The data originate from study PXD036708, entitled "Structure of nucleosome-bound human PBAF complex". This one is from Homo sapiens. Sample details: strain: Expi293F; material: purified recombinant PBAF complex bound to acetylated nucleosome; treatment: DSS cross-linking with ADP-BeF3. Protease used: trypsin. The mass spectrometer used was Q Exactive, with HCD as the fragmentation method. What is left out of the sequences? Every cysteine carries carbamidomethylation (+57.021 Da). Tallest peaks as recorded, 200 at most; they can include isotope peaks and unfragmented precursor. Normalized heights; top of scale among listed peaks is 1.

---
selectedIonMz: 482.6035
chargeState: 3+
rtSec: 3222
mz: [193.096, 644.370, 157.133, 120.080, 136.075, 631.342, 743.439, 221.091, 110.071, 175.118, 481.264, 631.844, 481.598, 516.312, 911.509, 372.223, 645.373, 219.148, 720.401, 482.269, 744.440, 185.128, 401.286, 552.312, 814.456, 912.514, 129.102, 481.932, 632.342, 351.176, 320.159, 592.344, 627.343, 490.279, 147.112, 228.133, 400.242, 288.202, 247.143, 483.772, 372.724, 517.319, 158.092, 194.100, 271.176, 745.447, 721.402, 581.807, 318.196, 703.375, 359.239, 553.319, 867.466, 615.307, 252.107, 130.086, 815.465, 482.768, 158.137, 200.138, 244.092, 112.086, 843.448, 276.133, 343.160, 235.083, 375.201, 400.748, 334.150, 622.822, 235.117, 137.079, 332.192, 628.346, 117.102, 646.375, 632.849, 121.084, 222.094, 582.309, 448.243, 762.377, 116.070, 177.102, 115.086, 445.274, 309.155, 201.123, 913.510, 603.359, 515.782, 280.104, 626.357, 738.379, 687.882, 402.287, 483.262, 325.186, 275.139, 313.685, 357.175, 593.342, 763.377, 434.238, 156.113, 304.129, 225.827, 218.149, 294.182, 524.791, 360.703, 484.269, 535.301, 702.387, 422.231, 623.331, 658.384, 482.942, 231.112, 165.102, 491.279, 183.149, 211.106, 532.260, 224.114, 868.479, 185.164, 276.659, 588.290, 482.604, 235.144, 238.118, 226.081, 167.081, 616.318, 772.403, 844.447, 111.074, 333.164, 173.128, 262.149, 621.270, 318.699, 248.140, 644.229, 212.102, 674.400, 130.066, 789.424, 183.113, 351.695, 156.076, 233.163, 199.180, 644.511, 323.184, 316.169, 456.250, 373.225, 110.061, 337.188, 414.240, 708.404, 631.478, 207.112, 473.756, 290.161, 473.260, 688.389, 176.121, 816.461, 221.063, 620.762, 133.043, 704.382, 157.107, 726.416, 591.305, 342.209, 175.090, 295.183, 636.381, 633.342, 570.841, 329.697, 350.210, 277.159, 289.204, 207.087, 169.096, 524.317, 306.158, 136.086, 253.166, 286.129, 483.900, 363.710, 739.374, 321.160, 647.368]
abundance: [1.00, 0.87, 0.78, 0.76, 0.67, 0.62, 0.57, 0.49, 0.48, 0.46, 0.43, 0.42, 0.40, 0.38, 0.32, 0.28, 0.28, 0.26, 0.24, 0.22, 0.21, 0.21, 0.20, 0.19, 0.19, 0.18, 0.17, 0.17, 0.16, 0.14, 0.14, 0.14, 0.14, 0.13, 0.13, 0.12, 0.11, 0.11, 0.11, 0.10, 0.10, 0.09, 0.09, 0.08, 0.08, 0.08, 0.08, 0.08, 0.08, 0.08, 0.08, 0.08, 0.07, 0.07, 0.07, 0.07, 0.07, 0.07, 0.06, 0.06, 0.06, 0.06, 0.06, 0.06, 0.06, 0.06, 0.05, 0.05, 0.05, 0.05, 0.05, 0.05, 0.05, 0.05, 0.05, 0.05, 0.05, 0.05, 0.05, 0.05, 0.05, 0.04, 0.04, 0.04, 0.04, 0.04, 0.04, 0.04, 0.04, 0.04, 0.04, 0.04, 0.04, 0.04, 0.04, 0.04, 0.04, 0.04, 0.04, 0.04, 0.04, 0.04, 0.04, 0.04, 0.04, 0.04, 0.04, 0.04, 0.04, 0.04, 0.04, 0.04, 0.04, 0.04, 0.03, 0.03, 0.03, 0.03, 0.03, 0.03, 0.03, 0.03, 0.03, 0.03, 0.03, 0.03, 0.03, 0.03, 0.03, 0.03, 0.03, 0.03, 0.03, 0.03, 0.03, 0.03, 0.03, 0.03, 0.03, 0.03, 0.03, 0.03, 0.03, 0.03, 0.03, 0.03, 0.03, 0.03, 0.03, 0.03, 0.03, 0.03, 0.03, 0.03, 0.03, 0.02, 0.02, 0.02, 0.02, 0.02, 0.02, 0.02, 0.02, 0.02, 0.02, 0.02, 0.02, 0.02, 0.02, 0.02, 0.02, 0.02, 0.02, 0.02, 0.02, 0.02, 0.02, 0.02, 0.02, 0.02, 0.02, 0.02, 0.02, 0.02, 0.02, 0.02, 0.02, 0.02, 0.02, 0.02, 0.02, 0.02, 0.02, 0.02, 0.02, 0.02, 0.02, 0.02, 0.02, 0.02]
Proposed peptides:
1) AIVNHPS[Dehydrated]AALMALR 85%
2) anything else 15%
Calculated monoisotopic mass: 1444.7973 Da
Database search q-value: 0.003
Species: Homo sapiens
Interpreted peaks:
Imm-H	110.071
Imm-H M+1	111.074
Imm-R-NH3	112.086
y1-H2O	157.107
a2	157.133
y1-NH3	158.092
a2 M+1	158.137
y1	175.118
y1 M+1	176.121
b2	185.128
int(S[Dehydrated]AA)	212.102
int(PS[Dehydrated]A)	238.118
y2-NH3	271.176
y2	288.202
y2 M+1	289.204
int(PS[Dehydrated]AA)	309.155
int(ALM)	316.169
int(S[Dehydrated]AAL)	325.186
y3-NH3	342.209
int(VNH)	351.176
y3	359.239
b9²⁺	422.231
y9²⁺	456.250
y4-NH3	473.260
parent³⁺	482.604
parent³⁺ M+1	482.942
y4	490.279
y4 M+1	491.279
y10-H2O²⁺	515.782
y10²⁺	524.791
b5	535.301
y11²⁺	581.807
y11²⁺ M+1	582.309
y5	603.359
y12-NH3²⁺	622.822
b13-H2O²⁺	627.343
y12²⁺	631.342
y12²⁺ M+1	631.844
y12²⁺ M+2	632.342
y12²⁺ M+3	632.849
y6	674.400
y13²⁺	687.882
y13²⁺ M+1	688.389
b8	772.403
y8	814.456
y8 M+1	815.465
y8 M+2	816.461
b9	843.448
b9 M+1	844.447
y9	911.509
y9 M+1	912.514
y9 M+2	913.510